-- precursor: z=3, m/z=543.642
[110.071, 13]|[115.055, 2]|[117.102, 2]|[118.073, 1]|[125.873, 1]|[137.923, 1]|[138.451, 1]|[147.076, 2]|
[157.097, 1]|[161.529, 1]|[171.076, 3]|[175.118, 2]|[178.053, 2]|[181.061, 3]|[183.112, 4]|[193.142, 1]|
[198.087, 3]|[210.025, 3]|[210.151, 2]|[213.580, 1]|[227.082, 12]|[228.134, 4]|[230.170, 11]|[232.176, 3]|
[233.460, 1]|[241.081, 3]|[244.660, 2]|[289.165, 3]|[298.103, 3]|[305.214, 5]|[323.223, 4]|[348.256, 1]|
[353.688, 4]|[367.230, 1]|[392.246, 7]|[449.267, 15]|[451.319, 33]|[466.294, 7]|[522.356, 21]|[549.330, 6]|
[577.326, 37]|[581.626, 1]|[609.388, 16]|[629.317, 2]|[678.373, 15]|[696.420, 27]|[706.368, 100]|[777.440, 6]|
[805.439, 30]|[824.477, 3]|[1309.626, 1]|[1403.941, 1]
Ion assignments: 451.319 y1 +K(tmtpro); 522.356 y2 +A; 609.388 y3 +S; 696.420 y4 +S; 824.477 y5 +Q; 392.246 b1 +(tmtpro)-S; 449.267 b2 +G; 577.326 b3 +Q; 706.368 b4 +E; 805.439 b5 +V; 549.330 a3; 678.373 a4; 777.440 a5; 228.134 internal VQ; 305.214 cleaved tag
Peptide matches:
* (tmtpro)-SGQEVQSSAK(tmtpro): 99%
Molecular formula: C56[13C]14H119N15[15N]4O24; Theoretical neutral mass: 1627.9026 Da; Share of listed intensity explained: 74%; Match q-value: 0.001; Organism: Homo sapiens; Measured neutral mass: 1627.904 Da; Residues the ladder does not order: none

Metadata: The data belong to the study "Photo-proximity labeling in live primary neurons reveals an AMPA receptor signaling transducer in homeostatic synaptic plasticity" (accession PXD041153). Species of origin: Rattus norvegicus. Enzyme used for proteolysis: trypsin. Acquisition instrument: Orbitrap Exploris 480. Fragment peaks have been charge-reduced to 1+ wherever their charge could be determined.